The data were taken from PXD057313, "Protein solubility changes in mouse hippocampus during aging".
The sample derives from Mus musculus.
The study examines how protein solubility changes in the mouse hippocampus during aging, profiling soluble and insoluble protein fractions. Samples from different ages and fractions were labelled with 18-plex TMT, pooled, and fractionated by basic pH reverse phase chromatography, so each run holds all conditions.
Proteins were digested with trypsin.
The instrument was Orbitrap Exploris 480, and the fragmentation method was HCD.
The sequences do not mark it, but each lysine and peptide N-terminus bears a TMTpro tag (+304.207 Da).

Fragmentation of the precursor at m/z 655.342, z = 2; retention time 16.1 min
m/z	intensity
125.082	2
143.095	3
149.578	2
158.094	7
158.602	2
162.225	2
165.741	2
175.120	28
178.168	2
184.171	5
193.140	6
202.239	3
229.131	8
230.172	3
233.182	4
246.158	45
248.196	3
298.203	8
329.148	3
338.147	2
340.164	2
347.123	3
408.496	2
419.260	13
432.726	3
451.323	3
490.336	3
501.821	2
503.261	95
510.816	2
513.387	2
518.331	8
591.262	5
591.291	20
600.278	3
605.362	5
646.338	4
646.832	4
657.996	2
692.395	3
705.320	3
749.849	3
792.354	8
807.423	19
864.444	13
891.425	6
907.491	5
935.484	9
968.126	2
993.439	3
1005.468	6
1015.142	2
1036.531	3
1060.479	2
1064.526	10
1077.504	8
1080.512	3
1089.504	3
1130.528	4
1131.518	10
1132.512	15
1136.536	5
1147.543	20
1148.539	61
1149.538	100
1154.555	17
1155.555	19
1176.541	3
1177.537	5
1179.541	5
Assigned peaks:
503.26: y5
246.16: y2
175.12: y1
807.42: b5
864.44: b6
419.26: b1
1064.53: b8
935.48: b7
792.35: y8
518.33: b2
229.13: y2-NH3
158.09: y1-NH3
891.43: y9
605.36: b3
907.49: a7
646.34: p-H2O++
646.83: p-NH3++
329.15: GAEA internal
692.40: b4
705.32: y7
347.12: SSDG internal
1036.53: a8
600.28: y6-H2O
490.34: a2
Candidates:
1) NVSSDGAEAR [confident]
Modified residues: only the fixed ones
Calculated mass: 1308.6594 Da
Matched intensity: 44%
Bonds covered: 9 of 9
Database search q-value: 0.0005
Protein: Splicing regulator ARVCF (Arvcf, P98203)